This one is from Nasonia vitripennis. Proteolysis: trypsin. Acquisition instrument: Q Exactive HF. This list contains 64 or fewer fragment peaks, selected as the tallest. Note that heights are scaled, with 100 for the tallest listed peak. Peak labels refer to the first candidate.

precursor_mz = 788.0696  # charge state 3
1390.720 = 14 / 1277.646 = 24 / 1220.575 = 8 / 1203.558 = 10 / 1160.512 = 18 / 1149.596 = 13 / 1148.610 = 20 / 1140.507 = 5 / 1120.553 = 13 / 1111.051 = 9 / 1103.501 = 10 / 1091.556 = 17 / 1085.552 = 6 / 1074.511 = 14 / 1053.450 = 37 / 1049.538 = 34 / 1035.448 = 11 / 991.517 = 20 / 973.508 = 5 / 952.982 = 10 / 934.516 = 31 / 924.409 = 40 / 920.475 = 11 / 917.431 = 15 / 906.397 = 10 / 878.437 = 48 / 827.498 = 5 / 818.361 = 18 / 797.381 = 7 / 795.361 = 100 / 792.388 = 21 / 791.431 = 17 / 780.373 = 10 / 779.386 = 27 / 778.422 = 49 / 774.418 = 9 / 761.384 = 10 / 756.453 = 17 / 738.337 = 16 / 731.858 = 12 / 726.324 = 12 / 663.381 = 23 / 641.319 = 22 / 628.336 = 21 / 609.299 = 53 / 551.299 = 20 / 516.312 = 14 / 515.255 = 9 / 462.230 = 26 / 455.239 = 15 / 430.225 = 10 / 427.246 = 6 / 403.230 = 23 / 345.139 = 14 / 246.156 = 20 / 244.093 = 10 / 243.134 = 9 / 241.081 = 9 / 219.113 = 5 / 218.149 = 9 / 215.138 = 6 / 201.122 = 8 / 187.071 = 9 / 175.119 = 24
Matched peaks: 175.12 -> y1 +R, 551.30 -> y4 +NYV, 778.42 -> y6 +NI, 934.52 -> y8 +GV, 1049.54 -> y9 +D, 1148.61 -> y10 +V, 1277.65 -> y11 +E, 1390.72 -> y12 +I, 952.98 -> y16++, 345.14 -> b4, 1085.55 -> b10, 761.38 -> y6-NH3
ID: AASDIEEQKIEVDGVNINYVR - 0.99
Mods: none; Calculated monoisotopic mass: 2361.1812 Da; Matched intensity: 22%; Backbone bonds with an ion: 10 of 20; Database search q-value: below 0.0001; Protein match: AB hydrolase-1 domain-containing protein (100119762, A0A7M7HCX3); Protein positions: 35-55; Precursor neutral mass: 2361.187 Da; Order not shown by the fragments: A1-D4, E6-K9, G14-V15, N16-I17, N18-V20